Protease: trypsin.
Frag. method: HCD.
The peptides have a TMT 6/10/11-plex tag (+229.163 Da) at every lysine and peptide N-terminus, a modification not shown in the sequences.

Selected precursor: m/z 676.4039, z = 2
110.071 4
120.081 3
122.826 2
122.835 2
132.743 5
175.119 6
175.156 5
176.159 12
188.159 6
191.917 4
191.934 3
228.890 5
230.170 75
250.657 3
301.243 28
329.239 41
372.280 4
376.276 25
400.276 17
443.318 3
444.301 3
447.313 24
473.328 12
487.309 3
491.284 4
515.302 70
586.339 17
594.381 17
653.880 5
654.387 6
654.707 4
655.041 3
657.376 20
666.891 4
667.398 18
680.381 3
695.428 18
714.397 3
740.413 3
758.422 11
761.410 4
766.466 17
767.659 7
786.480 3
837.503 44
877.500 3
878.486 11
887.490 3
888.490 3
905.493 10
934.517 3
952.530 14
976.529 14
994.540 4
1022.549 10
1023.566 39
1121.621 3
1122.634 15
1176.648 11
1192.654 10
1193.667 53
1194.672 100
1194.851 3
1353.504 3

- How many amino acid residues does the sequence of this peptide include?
  9 residues.

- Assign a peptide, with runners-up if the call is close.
  VADAATFAK
Probability: 0.99
Other candidates: none close

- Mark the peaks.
  120.081,imm F
230.170,tag ion
301.243,a1
329.239,b1
372.280,a2
376.276,y1
400.276,b2
447.313,y2
487.309,a3
515.302,b3
586.339,b4
594.381,y3
657.376,b5
667.398,p-18(2+)
695.428,y4
740.413,b6-18
758.422,b6
766.466,y5
837.503,y6
877.500,a7
887.490,b7-18
905.493,b7
934.517,y7-18
952.530,y7
976.529,b8
1023.566,y8

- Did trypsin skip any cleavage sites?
  No site was missed.

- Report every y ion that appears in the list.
  y1, y2, y3, y4, y5, y6, y7 and y8.

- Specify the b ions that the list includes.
  b1, b2, b3, b4, b5, b6, b7 and b8.

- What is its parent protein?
  ABC transporter permease (CYJ91_08925, A0AAP8LVX2), residues 413 to 421; it is shared, with other genes numbering 2.